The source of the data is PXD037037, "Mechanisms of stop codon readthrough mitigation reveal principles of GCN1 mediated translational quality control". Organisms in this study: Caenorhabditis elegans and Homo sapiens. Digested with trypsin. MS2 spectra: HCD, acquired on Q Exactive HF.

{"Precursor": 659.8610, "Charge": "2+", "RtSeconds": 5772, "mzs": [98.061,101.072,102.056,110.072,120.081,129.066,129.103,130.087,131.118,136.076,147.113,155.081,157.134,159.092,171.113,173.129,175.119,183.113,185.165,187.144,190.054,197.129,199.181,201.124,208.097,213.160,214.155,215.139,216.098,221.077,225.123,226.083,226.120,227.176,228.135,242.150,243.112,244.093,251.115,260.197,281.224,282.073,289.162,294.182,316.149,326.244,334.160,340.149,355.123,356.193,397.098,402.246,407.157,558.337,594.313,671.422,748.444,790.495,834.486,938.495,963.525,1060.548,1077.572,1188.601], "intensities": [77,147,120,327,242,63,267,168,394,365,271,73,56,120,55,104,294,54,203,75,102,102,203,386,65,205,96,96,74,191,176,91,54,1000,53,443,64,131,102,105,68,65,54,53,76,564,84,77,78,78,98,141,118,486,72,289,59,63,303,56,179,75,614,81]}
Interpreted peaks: immonium Q = 101.072, immonium E = 102.056, immonium Y = 136.076, y1 = 175.119, a2 = 214.155, b2-NH3 = 225.123, b2 = 242.150, y2 = 289.162, b3 = 356.193, y3 = 402.246, int. NEY = 407.157, y5 = 558.337, y10-H2O++ = 594.313, y6 = 671.422, y7 = 834.486, y8 = 963.525, y9-NH3 = 1060.548, y9 = 1077.572, y10-NH3 = 1188.601
Peptide candidates:
* LQNEYIGVLNR (0.99)
Mods: none
Molecular formula: C58H95N17O18
Calculated monoisotopic mass: 1317.7041 Da
Error: +2.5 ppm
Matched intensity: 37%
Measured neutral mass: 1317.707 Da
Stretches of unproven order: L1-Q2, G7-V8